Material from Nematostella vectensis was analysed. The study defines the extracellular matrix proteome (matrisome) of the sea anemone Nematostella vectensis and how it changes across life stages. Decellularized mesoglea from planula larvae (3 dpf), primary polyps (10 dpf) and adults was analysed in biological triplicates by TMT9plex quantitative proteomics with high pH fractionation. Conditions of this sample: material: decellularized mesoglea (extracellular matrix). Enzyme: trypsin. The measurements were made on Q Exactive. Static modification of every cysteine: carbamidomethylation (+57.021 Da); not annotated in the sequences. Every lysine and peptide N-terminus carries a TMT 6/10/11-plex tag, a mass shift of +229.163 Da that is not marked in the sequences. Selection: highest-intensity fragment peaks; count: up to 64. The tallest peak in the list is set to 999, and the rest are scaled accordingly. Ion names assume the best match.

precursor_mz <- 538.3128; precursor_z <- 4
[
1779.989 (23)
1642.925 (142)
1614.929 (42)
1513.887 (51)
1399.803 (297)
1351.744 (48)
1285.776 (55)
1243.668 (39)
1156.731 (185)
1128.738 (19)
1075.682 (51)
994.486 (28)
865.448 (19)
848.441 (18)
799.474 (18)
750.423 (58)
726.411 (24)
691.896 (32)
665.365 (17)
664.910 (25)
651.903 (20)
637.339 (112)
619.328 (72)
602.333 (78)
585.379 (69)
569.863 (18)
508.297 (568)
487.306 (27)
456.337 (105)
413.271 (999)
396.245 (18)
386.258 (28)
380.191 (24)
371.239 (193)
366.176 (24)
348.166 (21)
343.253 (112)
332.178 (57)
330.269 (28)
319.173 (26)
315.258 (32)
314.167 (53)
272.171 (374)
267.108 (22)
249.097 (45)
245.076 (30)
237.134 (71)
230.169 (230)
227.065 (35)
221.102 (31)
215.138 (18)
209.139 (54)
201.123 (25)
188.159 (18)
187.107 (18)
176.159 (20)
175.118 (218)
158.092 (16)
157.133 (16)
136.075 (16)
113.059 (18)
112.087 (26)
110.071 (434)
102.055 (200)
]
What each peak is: 508.297 = y4, 110.071 = imm. H, 272.171 = y2, 230.169 = cleaved tag, 175.118 = y1, 102.055 = imm. E, 371.239 = y3, 1156.731 = b6, 1642.925 = b10, 637.339 = y5, 343.253 = b1, 456.337 = b2, 602.333 = int KED, 619.328 = y5-H2O, 237.134 = int HV, 585.379 = b3, 750.423 = y6, 1285.776 = b7, 209.139 = int HV-CO, 1513.887 = b9, 1351.744 = y9, 249.097 = int EH-H2O, 1614.929 = a10, 227.065 = int ED-H2O, 691.896 = b8-H2O 2+, 315.258 = a1, 245.076 = int ED, 994.486 = y8, 487.306 = int KE, 112.087 = imm. R-NH3, 319.173 = y5 2+, 366.176 = int EHV, 380.191 = int LEH, 1779.989 = b11, 267.108 = int EH, 348.166 = int EHV-H2O, 865.448 = y7, 1128.738 = a6, 799.474 = b5, 569.863 = b6-H2O 2+, 158.092 = y1-NH3
Best hit: LLEDVKEDLEHVPR (99%)
Modifications: only the fixed ones; Chemical formula: C90[13C]8H162N22[15N]2O29; Calculated mass: 2149.2149 Da; Precursor error: +3.4 ppm; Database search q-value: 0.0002; Protein: Centromere/kinetochore protein zw10 homolog (NEMVEDRAFT_v1g247122, A7SSG2); Neutral mass: 2149.222 Da; Residues the ladder does not order: D4-V5